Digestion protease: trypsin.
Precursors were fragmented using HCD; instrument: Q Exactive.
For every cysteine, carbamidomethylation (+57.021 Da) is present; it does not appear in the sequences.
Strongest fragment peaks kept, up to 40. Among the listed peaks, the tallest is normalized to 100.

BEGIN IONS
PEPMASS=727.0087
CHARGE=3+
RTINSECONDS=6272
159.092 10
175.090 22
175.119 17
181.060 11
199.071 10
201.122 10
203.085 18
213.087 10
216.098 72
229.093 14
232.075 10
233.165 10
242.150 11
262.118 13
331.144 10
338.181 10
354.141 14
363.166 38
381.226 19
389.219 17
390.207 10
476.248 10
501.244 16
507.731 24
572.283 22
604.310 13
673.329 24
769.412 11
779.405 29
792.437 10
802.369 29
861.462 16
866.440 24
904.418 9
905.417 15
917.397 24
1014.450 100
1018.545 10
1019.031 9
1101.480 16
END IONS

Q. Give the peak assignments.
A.
175.12,y1 +R
338.18,y2 +Y
501.24,y3 +Y
572.28,y4 +A
673.33,y5 +T
802.37,y6 +E
917.40,y7 +D
1014.45,y8 +P
507.73,y8++
1101.48,y9 +S
216.10,b2 +SQ
363.17,b3 +F
476.25,b4 +L
604.31,b5 +Q
199.07,b2-NH3
213.09,internal PD
229.09,internal NN
242.15,internal LQ
262.12,internal FN
389.22,internal QFL

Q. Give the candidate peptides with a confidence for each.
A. {"SQFLQVFNNSPDETAYYR": "99%"}